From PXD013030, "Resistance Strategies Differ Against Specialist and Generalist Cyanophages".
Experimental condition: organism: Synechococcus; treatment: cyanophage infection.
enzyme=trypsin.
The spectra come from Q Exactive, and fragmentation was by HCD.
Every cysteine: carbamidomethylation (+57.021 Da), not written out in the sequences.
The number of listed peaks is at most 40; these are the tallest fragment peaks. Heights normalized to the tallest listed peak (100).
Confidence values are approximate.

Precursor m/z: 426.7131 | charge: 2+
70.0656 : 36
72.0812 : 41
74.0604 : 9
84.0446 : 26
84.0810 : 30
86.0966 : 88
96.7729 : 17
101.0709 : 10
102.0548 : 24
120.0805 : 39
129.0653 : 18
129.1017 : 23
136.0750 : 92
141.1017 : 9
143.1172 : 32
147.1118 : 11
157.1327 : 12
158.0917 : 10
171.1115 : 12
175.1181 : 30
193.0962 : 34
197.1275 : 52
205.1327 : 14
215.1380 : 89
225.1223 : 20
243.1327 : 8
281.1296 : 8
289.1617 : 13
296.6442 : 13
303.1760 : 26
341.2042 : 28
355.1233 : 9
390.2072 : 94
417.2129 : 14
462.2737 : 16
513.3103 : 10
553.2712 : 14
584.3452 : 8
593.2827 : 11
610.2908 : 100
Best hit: EIGYSGAR
Probability: 99%
Elemental formula: C36H57N11O13; Matched intensity: 62%; Neutral mass: 851.412 Da; Stretches of unproven order: E1-I2, G6-A7
Fragment annotation:
70.0656 : 36 [?]
72.0812 : 41 [?]
74.0604 : 9 [?]
84.0446 : 26 [immonium E-H2O]
84.0810 : 30 [?]
86.0966 : 88 [immonium L/I]
96.7729 : 17 [?]
101.0709 : 10 [internal-GA-CO]
102.0548 : 24 [a(1)]
120.0805 : 39 [?]
129.0653 : 18 [internal-GA]
129.1017 : 23 [?]
136.0750 : 92 [immonium Y]
141.1017 : 9 [?]
143.1172 : 32 [internal-IG-CO]
147.1118 : 11 [?]
157.1327 : 12 [?]
158.0917 : 10 [y(1)-NH3]
171.1115 : 12 [internal-IG]
175.1181 : 30 [y(1)]
193.0962 : 34 [?]
197.1275 : 52 [?]
205.1327 : 14 [?]
215.1380 : 89 [a(2)]
225.1223 : 20 [b(2)-H2O]
243.1327 : 8 [b(2)]
281.1296 : 8 [?]
289.1617 : 13 [?]
296.6442 : 13 [y(6)-H2O++]
303.1760 : 26 [y(3)]
341.2042 : 28 [?]
355.1233 : 9 [?]
390.2072 : 94 [y(4)]
417.2129 : 14 [?]
462.2737 : 16 [?]
513.3103 : 10 [?]
553.2712 : 14 [y(5)]
584.3452 : 8 [?]
593.2827 : 11 [?]
610.2908 : 100 [y(6)]